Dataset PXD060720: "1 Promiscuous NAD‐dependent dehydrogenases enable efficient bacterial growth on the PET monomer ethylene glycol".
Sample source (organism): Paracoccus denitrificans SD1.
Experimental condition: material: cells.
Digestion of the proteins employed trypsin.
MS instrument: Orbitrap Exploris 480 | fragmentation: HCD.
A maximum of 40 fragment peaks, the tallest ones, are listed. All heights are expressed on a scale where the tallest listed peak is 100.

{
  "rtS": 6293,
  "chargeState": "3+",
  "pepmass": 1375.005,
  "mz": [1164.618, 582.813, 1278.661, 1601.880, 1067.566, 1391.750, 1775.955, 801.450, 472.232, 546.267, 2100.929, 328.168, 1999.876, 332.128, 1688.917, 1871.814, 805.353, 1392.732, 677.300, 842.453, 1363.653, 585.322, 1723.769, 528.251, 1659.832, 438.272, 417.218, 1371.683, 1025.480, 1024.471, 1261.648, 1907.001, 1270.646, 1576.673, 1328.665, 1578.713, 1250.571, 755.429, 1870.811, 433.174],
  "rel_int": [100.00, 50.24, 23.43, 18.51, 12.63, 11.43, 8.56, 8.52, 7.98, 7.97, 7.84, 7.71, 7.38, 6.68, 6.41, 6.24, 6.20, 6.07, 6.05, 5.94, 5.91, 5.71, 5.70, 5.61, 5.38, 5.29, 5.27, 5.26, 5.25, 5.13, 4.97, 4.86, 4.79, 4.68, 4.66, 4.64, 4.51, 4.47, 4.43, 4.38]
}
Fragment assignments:
* 328.17 = b3-H2O
* 332.13 = int MAE
* 417.22 = b4
* 433.17 = int TMAE
* 438.27 = int PILN
* 472.23 = y4
* 528.25 = b5-H2O
* 546.27 = b5
* 582.81 = y11++
* 585.32 = y5
* 677.30 = b6
* 755.43 = y7
* 801.45 = y15++
* 805.35 = b7
* 842.45 = y8
* 1067.57 = y10
* 1164.62 = y11
* 1250.57 = b12-H2O
* 1261.65 = y12-NH3
* 1270.65 = y25++
* 1278.66 = y12
* 1363.65 = b13-H2O
* 1371.68 = y27++
* 1391.75 = y13
* 1601.88 = y15
* 1659.83 = y33++
* 1688.92 = y16
* 1775.96 = y17
* 1907.00 = y18
* 1999.88 = b20-NH3
Candidate: LTMAEMQGGTFTISN(deam)GGVYGSLMSSPILNPPQSGILGMHK
Conf.: good
Mods: deamidation on N15
Calculated monoisotopic mass: 4121.9934 Da
Bond coverage: 18 of 39
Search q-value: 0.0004
Species: Paracoccus denitrificans
Measured neutral mass: 4121.993 Da